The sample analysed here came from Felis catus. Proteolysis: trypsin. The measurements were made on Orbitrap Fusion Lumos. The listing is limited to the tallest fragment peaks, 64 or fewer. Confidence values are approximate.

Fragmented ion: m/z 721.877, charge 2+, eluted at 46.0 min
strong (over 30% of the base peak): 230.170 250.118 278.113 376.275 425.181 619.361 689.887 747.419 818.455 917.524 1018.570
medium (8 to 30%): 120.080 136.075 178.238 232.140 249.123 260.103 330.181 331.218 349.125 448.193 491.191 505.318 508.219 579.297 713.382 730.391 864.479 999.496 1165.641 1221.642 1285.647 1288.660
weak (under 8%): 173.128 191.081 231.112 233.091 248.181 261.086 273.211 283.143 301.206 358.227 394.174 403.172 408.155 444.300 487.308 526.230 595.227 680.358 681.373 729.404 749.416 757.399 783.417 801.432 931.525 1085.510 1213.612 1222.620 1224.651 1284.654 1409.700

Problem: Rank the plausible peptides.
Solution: NYFTVAQNEK[TMT6plex]
P(correct): 99%

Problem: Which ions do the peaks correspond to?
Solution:
376.275 → y_1
505.318 → y_2
619.361 → y_3
747.419 → y_4
818.455 → y_5
917.524 → y_6
1018.570 → y_7
1165.641 → y_8
278.113 → b_2
425.181 → b_3
526.230 → b_4
487.308 → y_2-18
729.404 → y_4-18
730.391 → y_4-17
801.432 → y_5-17
260.103 → b_2-18
261.086 → b_2-17
408.155 → b_3-17
508.219 → b_4-18
250.118 → a_2
231.112 → int FT-18
249.123 → int FT
120.080 → Imm-F
136.075 → Imm-Y
230.170 → whole tag

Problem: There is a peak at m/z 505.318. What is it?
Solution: m/z 505.318 is due to y_2, that is, the last 2 residues (EK), charge 1+.